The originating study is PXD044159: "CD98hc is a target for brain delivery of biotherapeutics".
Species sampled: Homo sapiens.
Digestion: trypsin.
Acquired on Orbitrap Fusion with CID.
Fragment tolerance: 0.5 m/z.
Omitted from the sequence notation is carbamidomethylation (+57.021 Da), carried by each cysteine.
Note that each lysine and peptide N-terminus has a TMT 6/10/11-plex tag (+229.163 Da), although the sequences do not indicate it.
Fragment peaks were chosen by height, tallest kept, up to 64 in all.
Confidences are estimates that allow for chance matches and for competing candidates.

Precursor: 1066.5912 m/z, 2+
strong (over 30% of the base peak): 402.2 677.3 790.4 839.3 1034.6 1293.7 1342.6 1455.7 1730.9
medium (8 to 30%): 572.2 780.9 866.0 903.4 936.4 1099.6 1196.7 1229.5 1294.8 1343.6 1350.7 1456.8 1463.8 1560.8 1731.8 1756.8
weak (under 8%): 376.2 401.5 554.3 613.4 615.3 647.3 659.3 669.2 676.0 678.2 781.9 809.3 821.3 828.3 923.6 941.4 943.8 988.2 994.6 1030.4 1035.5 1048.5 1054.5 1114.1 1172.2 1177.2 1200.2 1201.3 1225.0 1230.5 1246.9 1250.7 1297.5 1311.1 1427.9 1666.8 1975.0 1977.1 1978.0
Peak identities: y(1) +K 376.2; y(4) +P[Oxidation]GM 677.3; y(5) +L 790.4; y(6) +I 903.4; y(8) +PV 1099.6; y(9) +P 1196.7; y(10) +P 1293.7; y(10)(2+) 647.3; y(11) +G 1350.7; y(11)(2+) 676.0; y(12) +P[Oxidation] 1463.8; y(13) +P 1560.8; y(13)(2+) 780.9; y(14)(2+) +G 809.3; y(15) +P[Oxidation] 1730.9; y(15)(2+) 866.0; y(16)(2+) +D 923.6; b(2) +GD 402.2; b(4) +P[Oxidation]G 572.2; b(5) +P 669.2; b(7) +P[Oxidation]G 839.3; b(8) +P 936.4; b(11) +PPV 1229.5; b(12) +I 1342.6; b(13) +L 1455.7; b(16) +P[Oxidation]GM 1756.8; y(4)-H2O 659.3; b(4)-H2O 554.3; b(7)-H2O 821.3; y(4) 13C 678.2; b(11) 13C 1230.5; y(10) 13C 1294.8; b(12) 13C 1343.6; b(13) 13C 1456.8; y(15) 13C 1731.8
Candidate peptides:
- GDP[Oxidation]GPP[Oxidation]GPPPVILP[Oxidation]GMK 65%
- GDP[Oxidation]GPP[Oxidation]GPPPVILPGM[Oxidation]K 10%
- something else 25%
These differ only in where the modification sits.